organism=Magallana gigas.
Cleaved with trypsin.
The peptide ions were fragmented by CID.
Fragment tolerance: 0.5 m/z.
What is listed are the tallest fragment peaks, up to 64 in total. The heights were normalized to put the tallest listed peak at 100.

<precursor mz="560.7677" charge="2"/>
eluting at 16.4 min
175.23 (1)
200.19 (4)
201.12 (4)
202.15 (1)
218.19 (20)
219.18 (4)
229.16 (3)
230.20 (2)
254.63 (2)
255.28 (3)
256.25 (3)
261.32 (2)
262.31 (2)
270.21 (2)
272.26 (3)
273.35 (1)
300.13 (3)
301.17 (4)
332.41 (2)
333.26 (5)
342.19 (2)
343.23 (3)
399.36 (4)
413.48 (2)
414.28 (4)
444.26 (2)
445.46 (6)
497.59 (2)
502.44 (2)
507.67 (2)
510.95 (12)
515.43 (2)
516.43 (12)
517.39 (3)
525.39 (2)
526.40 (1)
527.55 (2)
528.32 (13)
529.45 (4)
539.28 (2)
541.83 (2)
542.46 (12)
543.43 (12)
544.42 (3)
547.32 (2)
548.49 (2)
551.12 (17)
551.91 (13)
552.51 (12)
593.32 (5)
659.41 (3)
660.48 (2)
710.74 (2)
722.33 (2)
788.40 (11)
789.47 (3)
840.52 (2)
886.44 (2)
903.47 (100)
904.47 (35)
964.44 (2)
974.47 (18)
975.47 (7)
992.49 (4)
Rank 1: RLEEMEDAK
Assignment confidence: 99%
Chemical formula: C45H77N13O18S
Theoretical neutral mass: 1119.5230 Da
Precursor error: -1.9 ppm
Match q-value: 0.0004
Precursor neutral mass: 1119.521 Da
Order not shown by the fragments: R1-E3
Ion assignments: 200.19 y2-H2O; 201.12 y2-NH3; 218.19 y2; 333.26 y3; 399.36 b3; 528.32 b4; 529.45 b4+i; 593.32 y5; 659.41 b5; 660.48 b5+i; 722.33 y6; 788.40 b6; 789.47 b6+i; 886.44 b7-NH3; 903.47 b7; 904.47 b7+i; 974.47 b8; 975.47 b8+i